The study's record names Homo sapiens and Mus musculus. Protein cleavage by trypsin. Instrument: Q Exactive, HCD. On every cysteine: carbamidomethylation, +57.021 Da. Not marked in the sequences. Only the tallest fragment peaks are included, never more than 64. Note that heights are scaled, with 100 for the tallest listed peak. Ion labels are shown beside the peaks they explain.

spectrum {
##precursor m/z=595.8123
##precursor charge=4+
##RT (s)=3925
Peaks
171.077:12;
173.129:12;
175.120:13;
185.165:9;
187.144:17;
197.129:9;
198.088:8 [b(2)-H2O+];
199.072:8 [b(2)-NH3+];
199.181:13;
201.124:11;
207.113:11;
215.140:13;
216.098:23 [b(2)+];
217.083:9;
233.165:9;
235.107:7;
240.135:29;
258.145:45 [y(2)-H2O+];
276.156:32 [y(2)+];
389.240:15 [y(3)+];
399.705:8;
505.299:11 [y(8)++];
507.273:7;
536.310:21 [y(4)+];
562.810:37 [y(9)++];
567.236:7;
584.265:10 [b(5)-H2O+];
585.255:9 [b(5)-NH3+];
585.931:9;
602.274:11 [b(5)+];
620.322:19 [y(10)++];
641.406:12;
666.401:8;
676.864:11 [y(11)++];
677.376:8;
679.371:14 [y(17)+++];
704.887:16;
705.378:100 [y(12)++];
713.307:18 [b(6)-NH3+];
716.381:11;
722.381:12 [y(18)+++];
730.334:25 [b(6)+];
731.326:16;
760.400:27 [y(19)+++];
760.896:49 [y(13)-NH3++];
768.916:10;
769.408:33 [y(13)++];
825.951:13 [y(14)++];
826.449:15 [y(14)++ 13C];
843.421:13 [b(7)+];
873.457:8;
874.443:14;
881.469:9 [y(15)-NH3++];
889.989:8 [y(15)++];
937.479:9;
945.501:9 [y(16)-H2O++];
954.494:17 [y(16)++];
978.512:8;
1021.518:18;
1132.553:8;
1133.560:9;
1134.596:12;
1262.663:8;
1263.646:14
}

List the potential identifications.
  TNEKEQLQGLN(+0.98)DRFAVFIEK (secure)

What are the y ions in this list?
y2, y3, y4, y8, y9, y10, y11, y12, y13, y14, y15, y16, y17, y18 and y19.